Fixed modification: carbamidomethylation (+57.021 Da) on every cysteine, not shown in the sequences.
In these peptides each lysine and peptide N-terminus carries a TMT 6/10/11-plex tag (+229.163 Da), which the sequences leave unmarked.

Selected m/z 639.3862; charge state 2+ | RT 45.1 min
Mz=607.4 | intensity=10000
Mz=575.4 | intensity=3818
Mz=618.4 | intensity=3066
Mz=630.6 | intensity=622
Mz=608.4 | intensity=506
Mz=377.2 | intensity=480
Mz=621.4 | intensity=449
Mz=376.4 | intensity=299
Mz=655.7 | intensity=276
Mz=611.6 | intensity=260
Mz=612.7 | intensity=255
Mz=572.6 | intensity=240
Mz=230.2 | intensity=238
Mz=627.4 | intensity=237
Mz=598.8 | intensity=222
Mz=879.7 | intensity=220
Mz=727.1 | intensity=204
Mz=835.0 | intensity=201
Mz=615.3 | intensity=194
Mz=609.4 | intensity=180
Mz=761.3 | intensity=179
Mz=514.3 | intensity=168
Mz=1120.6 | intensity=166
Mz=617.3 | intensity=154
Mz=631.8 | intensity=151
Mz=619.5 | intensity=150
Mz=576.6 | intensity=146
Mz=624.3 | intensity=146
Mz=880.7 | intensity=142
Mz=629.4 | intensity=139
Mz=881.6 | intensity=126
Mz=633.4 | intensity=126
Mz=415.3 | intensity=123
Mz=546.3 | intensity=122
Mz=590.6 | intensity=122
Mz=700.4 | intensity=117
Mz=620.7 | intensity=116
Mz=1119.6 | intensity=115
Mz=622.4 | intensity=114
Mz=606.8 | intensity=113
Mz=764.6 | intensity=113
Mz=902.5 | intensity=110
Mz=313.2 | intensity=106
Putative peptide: NAVQM[Oxidation]LK, 0.90
Mods: oxidation on M5; Formula: C50[13C]8H102N12[15N]2O15S; Precursor error: -0.0 ppm; Intensity explained: 17%; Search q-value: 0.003; Source protein: 3'-5' RNA helicase YTHDC2 (YTHDC2, Q9H6S0); Species: Homo sapiens; Precursor neutral mass: 1276.758 Da; Order not shown by the fragments: N1-L6
Peak assignments:
376.4	y1
618.4	y3-H2O
619.5	y3-H2O M+1
630.6	prec-H2O²⁺

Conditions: The sample originates from Homo sapiens. Sample conditions: fraction: 18. Proteolytic enzyme: trypsin. Mass spectrometer: Orbitrap Fusion Lumos. Fragmentation method: CID. Fragment masses are of low resolution, good to about 0.5 m/z.